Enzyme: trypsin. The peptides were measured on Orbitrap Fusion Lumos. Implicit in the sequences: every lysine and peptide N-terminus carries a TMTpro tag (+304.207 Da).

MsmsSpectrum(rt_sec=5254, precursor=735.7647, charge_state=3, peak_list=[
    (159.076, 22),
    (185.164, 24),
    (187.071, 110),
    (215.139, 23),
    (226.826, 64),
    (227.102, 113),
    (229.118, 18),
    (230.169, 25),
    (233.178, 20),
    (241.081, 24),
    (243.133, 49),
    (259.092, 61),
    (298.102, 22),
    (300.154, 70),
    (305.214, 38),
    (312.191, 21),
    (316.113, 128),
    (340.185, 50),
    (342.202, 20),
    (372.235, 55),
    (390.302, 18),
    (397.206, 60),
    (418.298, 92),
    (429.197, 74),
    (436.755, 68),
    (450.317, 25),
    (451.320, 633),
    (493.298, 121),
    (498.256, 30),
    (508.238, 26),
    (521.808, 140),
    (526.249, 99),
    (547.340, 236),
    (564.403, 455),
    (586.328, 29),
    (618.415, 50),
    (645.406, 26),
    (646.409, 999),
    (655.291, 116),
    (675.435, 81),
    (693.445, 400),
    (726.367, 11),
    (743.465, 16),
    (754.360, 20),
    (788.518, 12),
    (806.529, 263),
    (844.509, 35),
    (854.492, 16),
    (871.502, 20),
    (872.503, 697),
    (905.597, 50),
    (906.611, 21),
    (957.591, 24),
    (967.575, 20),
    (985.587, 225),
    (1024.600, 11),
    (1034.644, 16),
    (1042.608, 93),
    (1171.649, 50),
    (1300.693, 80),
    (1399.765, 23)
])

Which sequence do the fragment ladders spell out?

A neutral mass of 2204.272 Da follows from the precursor at m/z 735.7647 with charge 3+.

y ladder, read from the C-terminal end, beginning with water plus a proton (19.018):
y1 451.320: +432.302 = K(+304.21)
y2 564.403: +113.083 = L/I
y3 693.445: +129.042 = E
y4 806.529: +113.084 = L/I
y5 905.597: +99.068 = V
y6 1034.644: +129.047 = E
MH+ - last y ion: 1170.64 = unidentified residues

In the b series, reading runs from the N-terminus and begins at a proton (1.007):
b1 418.298: +417.291 = L/I with the terminal +304.21
b2 547.340: +129.042 = E
b3 646.409: +99.069 = V
b4 743.465: +97.056 = P
b5 872.503: +129.038 = E
b6 985.587: +113.084 = L/I
b7 1042.608: +57.021 = G
b8 1171.649: +129.041 = E
b9 1300.693: +129.044 = E
b10 1399.765: +99.072 = V

Spectrum assigned to IEVPEIGEEVIEIK (calc. 2204.280 Da). The mass differences alone cannot distinguish L from I.

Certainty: firm, 99%
Assigned peaks:
int(GE-CO): 159.076
int(GE): 187.071
int(EI-CO): 215.139
int(PE): 227.102
int(EV): 229.118
int(EE-H2O): 241.081
int(EI): 243.133
int(EE): 259.092
int(GEE-H2O): 298.102
int(EIG): 300.154
whole tag: 305.214
int(GEE): 316.113
int(PEI): 340.185
int(EVI): 342.202
a1+: 390.302
int(PEIG): 397.206
b1+: 418.298
int(EIGE): 429.197
y1+: 451.320
int(PEIGE): 526.249
b2+: 547.340
y2+: 564.403
a3+: 618.415
b3+: 646.409
int(PEIGEE): 655.291
y3-H2O+: 675.435
y3+: 693.445
b4+: 743.465
y4-H2O+: 788.518
y4+: 806.529
a5+: 844.509
b5-H2O+: 854.492
b5+: 872.503
y5+: 905.597
a6+: 957.591
b6-H2O+: 967.575
b6+: 985.587
b7-H2O+: 1024.600
y6+: 1034.644
b7+: 1042.608
b8+: 1171.649
b9+: 1300.693
b10+: 1399.765